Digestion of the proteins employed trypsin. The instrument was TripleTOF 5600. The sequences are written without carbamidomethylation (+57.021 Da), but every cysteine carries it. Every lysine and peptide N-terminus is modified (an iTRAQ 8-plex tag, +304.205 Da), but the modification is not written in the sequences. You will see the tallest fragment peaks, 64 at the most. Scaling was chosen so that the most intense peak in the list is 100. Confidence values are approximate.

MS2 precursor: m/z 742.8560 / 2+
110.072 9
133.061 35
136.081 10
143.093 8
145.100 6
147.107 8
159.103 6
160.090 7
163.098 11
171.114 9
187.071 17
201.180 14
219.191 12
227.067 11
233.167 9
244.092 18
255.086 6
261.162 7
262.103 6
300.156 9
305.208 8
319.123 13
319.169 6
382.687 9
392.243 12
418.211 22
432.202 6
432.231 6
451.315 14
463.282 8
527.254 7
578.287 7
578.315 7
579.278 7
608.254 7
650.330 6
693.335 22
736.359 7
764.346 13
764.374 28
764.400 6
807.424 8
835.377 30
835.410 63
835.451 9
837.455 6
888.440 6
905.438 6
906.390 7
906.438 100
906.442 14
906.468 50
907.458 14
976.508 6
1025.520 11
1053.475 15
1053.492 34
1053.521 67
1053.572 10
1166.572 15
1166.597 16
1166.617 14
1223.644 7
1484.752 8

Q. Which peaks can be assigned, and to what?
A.
133.061,y1
244.092,y2-H2O
262.103,y2
300.156,internal-IGE
319.123,y3
392.243,b1
432.202,y4
463.282,b2
578.315,b3
579.278,y5
693.335,b4
764.374,b5
835.410,b6
888.440,b7-H2O
906.442,b7
1025.520,a8
1053.521,b8
1166.597,b9

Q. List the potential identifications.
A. SADDAAAFIGEN (confident)

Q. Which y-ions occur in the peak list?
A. y1, y2, y3, y4 and y5.

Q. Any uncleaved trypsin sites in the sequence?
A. There are none.